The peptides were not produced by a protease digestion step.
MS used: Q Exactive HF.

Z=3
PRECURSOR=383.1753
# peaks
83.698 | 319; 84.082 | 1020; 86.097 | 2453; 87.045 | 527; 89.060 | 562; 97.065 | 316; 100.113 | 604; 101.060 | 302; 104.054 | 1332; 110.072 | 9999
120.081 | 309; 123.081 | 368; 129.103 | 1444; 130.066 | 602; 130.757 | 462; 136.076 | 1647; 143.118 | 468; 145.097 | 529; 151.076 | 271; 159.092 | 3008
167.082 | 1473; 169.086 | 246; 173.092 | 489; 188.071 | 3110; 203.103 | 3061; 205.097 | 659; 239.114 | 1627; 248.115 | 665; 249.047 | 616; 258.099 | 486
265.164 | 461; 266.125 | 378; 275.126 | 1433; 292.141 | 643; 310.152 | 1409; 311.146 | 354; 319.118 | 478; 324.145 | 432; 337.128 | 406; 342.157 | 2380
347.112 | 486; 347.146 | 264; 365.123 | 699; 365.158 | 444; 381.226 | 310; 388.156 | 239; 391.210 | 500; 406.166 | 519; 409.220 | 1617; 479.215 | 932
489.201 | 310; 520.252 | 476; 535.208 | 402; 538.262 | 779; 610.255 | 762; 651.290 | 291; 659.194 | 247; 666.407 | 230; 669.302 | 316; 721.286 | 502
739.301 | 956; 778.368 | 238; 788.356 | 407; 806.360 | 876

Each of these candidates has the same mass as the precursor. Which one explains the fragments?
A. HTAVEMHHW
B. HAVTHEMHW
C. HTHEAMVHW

A, which is HTAVEMHHW.

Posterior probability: 99%
Explained peaks: 205.097: y(1), 342.157: y(2), 479.215: y(3), 610.255: y(4), 739.301: y(5), 239.114: b(2), 310.152: b(3), 409.220: b(4), 538.262: b(5), 669.302: b(6), 806.360: b(7), 324.145: y(2)-H2O, 721.286: y(5)-H2O, 292.141: b(3)-H2O, 391.210: b(4)-H2O, 520.252: b(5)-H2O, 651.290: b(6)-H2O, 788.356: b(7)-H2O, 381.226: a(4), 778.368: a(7), 145.097: internal TA-CO, 173.092: internal TA, 275.126: internal HH, 406.166: internal MHH, 535.208: internal EMHH, 104.054: imm(M), 110.072: imm(H), 159.092: imm(W)